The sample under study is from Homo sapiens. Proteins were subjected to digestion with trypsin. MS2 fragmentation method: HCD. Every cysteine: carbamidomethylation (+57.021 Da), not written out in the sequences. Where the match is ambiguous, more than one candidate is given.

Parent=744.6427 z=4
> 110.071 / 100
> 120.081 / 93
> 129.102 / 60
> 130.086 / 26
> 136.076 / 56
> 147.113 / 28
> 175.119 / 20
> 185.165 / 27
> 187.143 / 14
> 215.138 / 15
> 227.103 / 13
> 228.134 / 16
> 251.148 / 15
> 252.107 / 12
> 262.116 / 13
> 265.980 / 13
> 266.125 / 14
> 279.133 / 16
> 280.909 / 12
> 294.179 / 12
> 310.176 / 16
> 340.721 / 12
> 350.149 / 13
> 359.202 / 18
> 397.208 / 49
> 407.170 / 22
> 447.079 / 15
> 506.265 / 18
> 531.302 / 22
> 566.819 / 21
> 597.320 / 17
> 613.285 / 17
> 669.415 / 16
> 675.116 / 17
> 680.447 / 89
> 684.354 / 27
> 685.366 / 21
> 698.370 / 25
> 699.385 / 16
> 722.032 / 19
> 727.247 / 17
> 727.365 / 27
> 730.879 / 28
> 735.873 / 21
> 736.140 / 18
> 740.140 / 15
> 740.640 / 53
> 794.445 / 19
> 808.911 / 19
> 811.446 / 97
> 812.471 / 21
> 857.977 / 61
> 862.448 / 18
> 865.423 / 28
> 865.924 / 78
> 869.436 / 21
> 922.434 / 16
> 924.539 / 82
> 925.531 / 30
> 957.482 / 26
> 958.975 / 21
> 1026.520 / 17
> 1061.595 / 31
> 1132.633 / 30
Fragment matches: 147.113 [y1 +K]; 310.176 [y2 +Y]; 397.208 [y3 +S]; 597.320 [y5 +SL]; 698.370 [y6 +T]; 811.446 [y7 +L]; 924.539 [y8 +L]; 1061.595 [y9 +H]; 531.302 [y9^2]; 1132.633 [y10 +A]; 566.819 [y10^2]; 857.977 [y16^2]; 407.170 [b4]; 862.448 [b8]; 865.423 [b16^2]; 957.482 [b18^2 +IA]; 722.032 [b20^3 +HL]; 129.102 [y1-H2O]; 130.086 [y1-NH3]; 740.140 [precursor-NH3^4]; 187.143 [int(TI-CO)]; 215.138 [int(TI)]; 228.134 [int(VQ)]; 251.148 [int(HL)]; 252.107 [int(NH)]; 262.116 [int(FN)]; 266.125 [int(HQ)]; 110.071 [H immonium]; 120.081 [F immonium]; 136.076 [Y immonium]; 865.924 [b16^2 13C]
Candidates, best first:
1. GPDHQTILFNHGAVQNIAHLLTSLSYK picked at isotope +1 (0.90)
Modifications: none
Chemical formula: C134H208N38O39
Share of listed intensity explained: 61%
Protein's organism: Homo sapiens
Observed mass: 2974.542 Da (M+1 peak)
Residues whose order the peaks leave open: G1-H4, Q5-L8, F9-H11, G12-N16, S23-L24